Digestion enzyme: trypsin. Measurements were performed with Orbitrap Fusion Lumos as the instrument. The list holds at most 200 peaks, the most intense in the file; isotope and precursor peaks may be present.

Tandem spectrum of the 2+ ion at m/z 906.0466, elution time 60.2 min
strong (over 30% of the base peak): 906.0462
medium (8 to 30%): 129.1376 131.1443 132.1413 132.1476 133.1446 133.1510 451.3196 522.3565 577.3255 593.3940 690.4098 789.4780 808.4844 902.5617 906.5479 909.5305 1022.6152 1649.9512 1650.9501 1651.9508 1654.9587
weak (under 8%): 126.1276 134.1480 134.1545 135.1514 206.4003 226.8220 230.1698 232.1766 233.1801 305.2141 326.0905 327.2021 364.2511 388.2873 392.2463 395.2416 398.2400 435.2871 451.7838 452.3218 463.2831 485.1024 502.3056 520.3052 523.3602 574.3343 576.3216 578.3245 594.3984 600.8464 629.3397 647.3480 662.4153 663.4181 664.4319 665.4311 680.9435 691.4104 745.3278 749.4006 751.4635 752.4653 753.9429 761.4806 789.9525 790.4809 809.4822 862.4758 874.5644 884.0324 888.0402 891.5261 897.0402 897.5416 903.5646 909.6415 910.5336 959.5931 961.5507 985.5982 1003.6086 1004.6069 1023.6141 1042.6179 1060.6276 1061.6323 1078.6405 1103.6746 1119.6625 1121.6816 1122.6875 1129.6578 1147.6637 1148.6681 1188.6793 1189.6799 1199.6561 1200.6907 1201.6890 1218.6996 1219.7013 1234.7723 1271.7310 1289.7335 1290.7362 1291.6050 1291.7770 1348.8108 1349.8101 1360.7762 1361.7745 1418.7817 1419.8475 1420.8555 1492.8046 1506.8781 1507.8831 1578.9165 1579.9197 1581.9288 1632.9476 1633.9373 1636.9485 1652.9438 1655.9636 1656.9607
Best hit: [TMTpro]-SAGGIVLTGSAAAK[TMTpro] (0.99)
Calculated mass: 1810.0809 Da
Error: -1.3 ppm
Cleavages seen: 13 of 13
Marked peaks: reporter at 126.13; reporter at 129.14; reporter at 131.14; reporter at 132.14; reporter at 132.15; reporter at 133.14; reporter at 133.15; reporter at 134.15; reporter at 134.15; reporter at 135.15; whole tag at 305.21; int(GGIV) at 327.20; a1 at 364.25; b1 at 392.25; a2 at 435.29; y1 at 451.32; y1+i at 452.32; b2 at 463.28; b3 at 520.31; y2 at 522.36; y2+i at 523.36; b4 at 577.33; b4+i at 578.32; y3 at 593.39; y3+i at 594.40; a5 at 662.42; a5+i at 663.42; y4 at 664.43; y4+i at 665.43; b5 at 690.41; b5+i at 691.41; y5 at 751.46; y5+i at 752.47; a6 at 761.48; b6 at 789.48; b6+i at 790.48; y6 at 808.48; y6+i at 809.48; a7 at 874.56; y7-H2O at 891.53; precursor-H2O^2 at 897.04; precursor-H2O^2+i at 897.54; b7 at 902.56; b7+i at 903.56; precursor^2 at 906.05; precursor^2+i at 906.55; y7 at 909.53; y7+i at 910.53; b8-H2O at 985.60; b8 at 1003.61; b8+i at 1004.61; y8 at 1022.62; y8+i at 1023.61; b9-H2O at 1042.62; b9 at 1060.63; b9+i at 1061.63; y9-H2O at 1103.67; a10 at 1119.66; y9 at 1121.68; y9+i at 1122.69; b10-H2O at 1129.66; b10 at 1147.66; b10+i at 1148.67; b11-H2O at 1200.69; b11-H2O+i at 1201.69; b11 at 1218.70; b11+i at 1219.70; y10 at 1234.77; b12-H2O at 1271.73; b12 at 1289.73; b12+i at 1290.74; y12 at 1348.81; y12+i at 1349.81; b13 at 1360.78; b13+i at 1361.77; y13 at 1419.85; y13+i at 1420.86